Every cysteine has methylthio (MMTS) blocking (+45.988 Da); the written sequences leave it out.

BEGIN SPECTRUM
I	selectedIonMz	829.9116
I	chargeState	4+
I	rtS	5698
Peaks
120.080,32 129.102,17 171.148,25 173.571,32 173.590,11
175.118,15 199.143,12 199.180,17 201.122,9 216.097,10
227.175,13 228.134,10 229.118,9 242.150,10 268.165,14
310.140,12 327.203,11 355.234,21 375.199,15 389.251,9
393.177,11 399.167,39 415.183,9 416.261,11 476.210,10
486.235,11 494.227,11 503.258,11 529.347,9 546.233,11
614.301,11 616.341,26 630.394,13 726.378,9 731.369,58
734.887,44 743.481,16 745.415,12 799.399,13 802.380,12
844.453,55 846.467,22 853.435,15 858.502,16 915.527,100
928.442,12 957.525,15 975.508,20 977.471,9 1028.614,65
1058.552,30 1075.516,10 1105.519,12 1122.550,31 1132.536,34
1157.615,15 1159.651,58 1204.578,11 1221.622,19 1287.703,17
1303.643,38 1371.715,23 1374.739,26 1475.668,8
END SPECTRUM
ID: VVQCSDLGLDKVPWDFPPDTTLLDLQNNK
Assignment confidence: 0.90
Close rivals: nothing close
Modifications: only the fixed ones
Theoretical neutral mass: 3315.6156 Da
Precursor error: +0.5 ppm
Cleavages seen: 11 of 28
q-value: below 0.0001
Protein: Decorin (Dcn, P28654)
Position in protein: 59-87
Taxon: Mus musculus
Precursor neutral mass: 3315.617 Da
Fragment annotation:
y3 375.20
y4 503.26
y5 616.34
y6 731.37
y7 844.45
y12 1371.72
y13^2 734.89
b2 199.14
b3 327.20
b11 1204.58
b12 1303.64
y1-18 129.10
y4-17 486.24
y13-17^2 726.38
a2 171.15
internal-PPD 310.14
internal-PWD 399.17
internal-PDTT 415.18
internal-PWDF 546.23
Imm-F 120.08

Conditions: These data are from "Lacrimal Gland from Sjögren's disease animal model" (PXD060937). organism=Mus musculus. Sample conditions: material: lacrimal gland; strain: BALB/c; health: healthy control; time: 38 weeks of age; extract: urea lysate, S-Trap tryptic digest. The digestion used trypsin. Spectra were acquired by HCD fragmentation; the instrument was Orbitrap Fusion ETD.